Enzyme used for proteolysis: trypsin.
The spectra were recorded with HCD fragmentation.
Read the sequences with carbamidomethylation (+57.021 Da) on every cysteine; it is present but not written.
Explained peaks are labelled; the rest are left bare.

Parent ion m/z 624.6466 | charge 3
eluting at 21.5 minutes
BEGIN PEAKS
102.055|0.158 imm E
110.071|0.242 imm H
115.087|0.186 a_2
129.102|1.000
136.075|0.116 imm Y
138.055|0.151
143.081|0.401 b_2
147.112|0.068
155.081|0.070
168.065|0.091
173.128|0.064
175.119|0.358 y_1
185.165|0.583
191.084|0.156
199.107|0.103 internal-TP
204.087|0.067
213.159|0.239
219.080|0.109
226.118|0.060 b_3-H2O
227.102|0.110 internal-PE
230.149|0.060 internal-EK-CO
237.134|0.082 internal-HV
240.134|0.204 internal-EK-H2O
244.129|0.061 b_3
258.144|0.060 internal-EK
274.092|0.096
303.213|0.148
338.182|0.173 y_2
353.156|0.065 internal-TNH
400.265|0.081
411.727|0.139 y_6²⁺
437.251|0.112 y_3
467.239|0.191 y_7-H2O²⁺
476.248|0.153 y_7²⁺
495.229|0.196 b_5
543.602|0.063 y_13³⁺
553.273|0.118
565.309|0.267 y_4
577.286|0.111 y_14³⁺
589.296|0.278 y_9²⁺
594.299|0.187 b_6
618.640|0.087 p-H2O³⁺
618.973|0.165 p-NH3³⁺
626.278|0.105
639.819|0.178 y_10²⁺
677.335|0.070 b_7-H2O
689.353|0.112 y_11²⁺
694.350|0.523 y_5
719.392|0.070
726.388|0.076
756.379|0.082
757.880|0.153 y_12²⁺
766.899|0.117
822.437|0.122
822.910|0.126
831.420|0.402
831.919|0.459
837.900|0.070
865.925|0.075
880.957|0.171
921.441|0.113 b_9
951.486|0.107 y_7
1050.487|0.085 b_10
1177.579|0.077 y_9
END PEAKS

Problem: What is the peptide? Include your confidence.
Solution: AATNHVTPEEKEQVYR (99%)